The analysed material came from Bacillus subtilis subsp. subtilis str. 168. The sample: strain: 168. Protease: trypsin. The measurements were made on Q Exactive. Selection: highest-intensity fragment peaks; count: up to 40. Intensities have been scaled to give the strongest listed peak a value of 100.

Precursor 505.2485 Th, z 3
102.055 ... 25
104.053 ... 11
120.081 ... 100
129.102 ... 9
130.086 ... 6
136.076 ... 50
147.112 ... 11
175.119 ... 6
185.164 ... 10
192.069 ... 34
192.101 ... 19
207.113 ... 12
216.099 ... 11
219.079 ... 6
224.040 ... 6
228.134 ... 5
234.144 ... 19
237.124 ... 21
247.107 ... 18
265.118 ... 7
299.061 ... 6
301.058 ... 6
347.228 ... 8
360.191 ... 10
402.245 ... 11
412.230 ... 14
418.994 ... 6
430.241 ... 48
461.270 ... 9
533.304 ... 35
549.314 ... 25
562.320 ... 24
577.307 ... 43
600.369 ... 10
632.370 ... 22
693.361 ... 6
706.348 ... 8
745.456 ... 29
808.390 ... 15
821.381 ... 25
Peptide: RVSSFEDMTNLSK (very strong, 99%)
Mods: none; Monoisotopic mass: 1512.7242 Da; Bonds covered: 9 of 12; From protein: Probable dual-specificity RNA methyltransferase RlmN (rlmN, O34617); Measured neutral mass: 1512.724 Da; Residues the ladder does not order: R1-S4
Peak assignments: 102.055 [imm. E]; 104.053 [imm. M]; 120.081 [b2-NH3^2]; 129.102 [y1-H2O]; 130.086 [y1-NH3]; 147.112 [y1]; 207.113 [b4-NH3^2]; 216.099 [int(TN)]; 228.134 [int(NL)]; 234.144 [y2]; 347.228 [y3]; 402.245 [a4]; 412.230 [b4-H2O]; 430.241 [b4]; 461.270 [y4]; 549.314 [a5]; 562.320 [y5]; 577.307 [b5]; 693.361 [y6]; 706.348 [b6]; 808.390 [y7]; 821.381 [b7]